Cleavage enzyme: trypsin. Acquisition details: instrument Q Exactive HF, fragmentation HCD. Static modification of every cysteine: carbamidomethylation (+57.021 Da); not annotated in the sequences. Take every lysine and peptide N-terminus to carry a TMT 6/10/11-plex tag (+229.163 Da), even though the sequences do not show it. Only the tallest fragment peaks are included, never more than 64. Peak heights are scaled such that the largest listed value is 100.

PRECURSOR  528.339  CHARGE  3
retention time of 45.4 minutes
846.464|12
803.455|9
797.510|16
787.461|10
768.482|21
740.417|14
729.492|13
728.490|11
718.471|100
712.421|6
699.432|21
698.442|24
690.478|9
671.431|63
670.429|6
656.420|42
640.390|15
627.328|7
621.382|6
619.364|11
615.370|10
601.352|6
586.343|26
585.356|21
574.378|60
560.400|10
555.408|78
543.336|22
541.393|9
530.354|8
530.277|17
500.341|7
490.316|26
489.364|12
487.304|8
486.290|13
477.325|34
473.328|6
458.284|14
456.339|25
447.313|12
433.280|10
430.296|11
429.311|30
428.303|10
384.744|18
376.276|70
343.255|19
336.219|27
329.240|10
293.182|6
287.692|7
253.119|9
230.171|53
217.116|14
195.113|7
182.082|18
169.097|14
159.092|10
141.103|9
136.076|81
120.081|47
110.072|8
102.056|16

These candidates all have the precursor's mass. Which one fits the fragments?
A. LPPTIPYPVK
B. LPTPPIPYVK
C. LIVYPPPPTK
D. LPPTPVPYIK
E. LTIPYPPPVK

LIVYPPPPTK (C). Count the b and y ions that match: 2 for A, 2 for B, 12 for C, 3 for D and 2 for E.

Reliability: 99%
Peak annotations: 136.08 [immonium Y]; 195.11 [int PP]; 230.17 [whole tag]; 287.69 [y_3^2+]; 336.22 [y_4^2+]; 343.26 [b_1]; 376.28 [y_1]; 384.74 [y_5^2+]; 456.34 [b_2]; 477.33 [y_2]; 555.41 [b_3]; 574.38 [y_3]; 671.43 [y_4]; 690.48 [a_4]; 718.47 [b_4]; 768.48 [y_5]; 797.51 [b_5-H2O]